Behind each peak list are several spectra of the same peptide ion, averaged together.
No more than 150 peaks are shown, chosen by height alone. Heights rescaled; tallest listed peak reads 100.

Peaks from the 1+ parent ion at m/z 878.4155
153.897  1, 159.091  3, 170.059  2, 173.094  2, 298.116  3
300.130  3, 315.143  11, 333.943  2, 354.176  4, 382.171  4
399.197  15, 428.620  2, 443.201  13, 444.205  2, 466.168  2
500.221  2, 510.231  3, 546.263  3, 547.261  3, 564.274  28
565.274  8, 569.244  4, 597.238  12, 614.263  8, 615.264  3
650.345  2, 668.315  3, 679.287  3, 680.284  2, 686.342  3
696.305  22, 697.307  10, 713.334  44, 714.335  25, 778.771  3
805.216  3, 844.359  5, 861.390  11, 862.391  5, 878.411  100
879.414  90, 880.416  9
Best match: WQQGNVF
Confidence: confident, 99%
Modified residues: none | Chemical formula: C41H55N11O11 | Theoretical neutral mass: 877.4083 Da | Share of listed intensity explained: 88% | Stretches of unproven order: W1-Q2
Peak annotations:
564.274  y5+
315.143  b2+
443.201  b3+
500.221  b4+
614.263  b5+
713.334  b6+
597.238  b5-NH3+
696.305  b6-NH3+
861.390  parent-NH3+
878.411  parent+
300.130  int(QGN)
399.197  int(QGNV)
159.091  imm W
444.205  b3+ isotope
565.274  y5+ isotope
615.264  b5+ isotope
697.307  b6-NH3+ isotope
714.335  b6+ isotope
862.391  parent-NH3+ isotope
879.414  parent+ isotope
880.416  parent+ 2nd isotope

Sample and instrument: Frag. method: HCD.